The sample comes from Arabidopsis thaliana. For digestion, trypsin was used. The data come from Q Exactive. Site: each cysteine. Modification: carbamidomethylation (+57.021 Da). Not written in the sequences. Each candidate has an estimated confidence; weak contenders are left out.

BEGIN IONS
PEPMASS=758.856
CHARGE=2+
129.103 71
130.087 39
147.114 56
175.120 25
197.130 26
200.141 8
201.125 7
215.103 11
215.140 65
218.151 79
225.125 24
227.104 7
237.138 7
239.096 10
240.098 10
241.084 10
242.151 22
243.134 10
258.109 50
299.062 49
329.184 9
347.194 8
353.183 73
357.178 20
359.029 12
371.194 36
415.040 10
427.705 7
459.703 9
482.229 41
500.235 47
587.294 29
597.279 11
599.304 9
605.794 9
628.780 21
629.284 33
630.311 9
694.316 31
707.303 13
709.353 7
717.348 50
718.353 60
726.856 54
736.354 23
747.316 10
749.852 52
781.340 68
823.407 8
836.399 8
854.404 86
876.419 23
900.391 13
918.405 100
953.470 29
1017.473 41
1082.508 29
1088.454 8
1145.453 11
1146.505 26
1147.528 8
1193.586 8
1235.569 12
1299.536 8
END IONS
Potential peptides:
#1 ELQEVHSAM[+15.9949]EEAK | 99%
Mods: oxidation on M9; Elemental formula: C62H101N17O25S; Share of listed intensity explained: 83%; Backbone bonds with an ion: 9 of 12; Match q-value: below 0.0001; Observed mass: 1515.697 Da
Matched peaks: 129.103 -> y1-18, 130.087 -> y1-17, 147.114 -> y1, 200.141 -> y2-18, 201.125 -> y2-17, 215.140 -> a2, 218.151 -> y2, 225.125 -> b2-18, 240.098 -> internal-QE-18, 242.151 -> internal-LQ, 243.134 -> b2, 258.109 -> internal-QE, 329.184 -> y3-18, 347.194 -> y3, 353.183 -> b3-18, 357.178 -> internal-QEV, 371.194 -> b3, 427.705 -> y8-64^2, 459.703 -> y8^2, 482.229 -> b4-18, 500.235 -> b4, 599.304 -> b5, 628.780 -> y11-18^2, 629.284 -> y11-17^2, 630.311 -> y6-64, 694.316 -> y6, 717.348 -> y7-64, 718.353 -> b6-18, 726.856 -> precursor-64^2, 736.354 -> b6, 749.852 -> precursor-18^2, 781.340 -> y7, 823.407 -> b7, 854.404 -> y8-64, 876.419 -> b8-18, 900.391 -> y8-18, 918.405 -> y8, 953.470 -> y9-64, 1017.473 -> y9, 1082.508 -> y10-64, 1146.505 -> y10, 1299.536 -> b11